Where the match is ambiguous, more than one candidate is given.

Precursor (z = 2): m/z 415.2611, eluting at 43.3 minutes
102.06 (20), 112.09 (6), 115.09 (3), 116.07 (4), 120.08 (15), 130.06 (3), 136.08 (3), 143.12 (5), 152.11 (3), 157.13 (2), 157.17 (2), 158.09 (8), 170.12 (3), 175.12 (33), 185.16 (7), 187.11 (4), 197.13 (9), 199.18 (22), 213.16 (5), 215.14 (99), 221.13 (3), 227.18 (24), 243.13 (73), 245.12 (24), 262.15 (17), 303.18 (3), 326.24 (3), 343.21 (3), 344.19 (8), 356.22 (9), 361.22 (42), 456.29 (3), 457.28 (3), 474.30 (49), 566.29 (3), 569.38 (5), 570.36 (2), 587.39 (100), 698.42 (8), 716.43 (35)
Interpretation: LELLVSR 99%
Mods: none | Chemical formula: C37H68N10O11 | Calculated mass: 828.5069 Da | Mass error: +0.9 ppm | Bonds covered: 6 of 6 | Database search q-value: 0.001 | Observed mass: 828.508 Da | Cleavage: one end was not made by the enzyme
Peak identities: 175.12 is y_1, 262.15 is y_2, 361.22 is y_3, 474.30 is y_4, 587.39 is y_5, 716.43 is y_6, 243.13 is b_2, 356.22 is b_3, 158.09 is y_1-NH3, 245.12 is y_2-NH3, 343.21 is y_3-H2O, 344.19 is y_3-NH3, 456.29 is y_4-H2O, 457.28 is y_4-NH3, 569.38 is y_5-H2O, 570.36 is y_5-NH3, 698.42 is y_6-H2O, 215.14 is a_2, 185.16 is int. LV-CO, 187.11 is int. VS, 199.18 is int. LL-CO, 213.16 is int. LV, 227.18 is int. LL, 326.24 is int. LLV, 102.06 is imm E, 112.09 is imm R-NH3

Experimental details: The sample comes from Synechococcus elongatus PCC 7942 = FACHB-805. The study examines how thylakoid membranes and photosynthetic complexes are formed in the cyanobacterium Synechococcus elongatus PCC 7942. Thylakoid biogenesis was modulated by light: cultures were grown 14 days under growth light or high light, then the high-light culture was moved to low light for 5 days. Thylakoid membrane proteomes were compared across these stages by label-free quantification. Isolated thylakoid membranes digested in-solution with trypsin (Rapigest, ammonium bicarbonate), C18 StageTip desalting; nanoLC-MS/MS on a Q Exactive in data-dependent top-10 mode; label-free quantification in Progenesis QI. Protein digestion was performed with trypsin. The instrument was Q Exactive.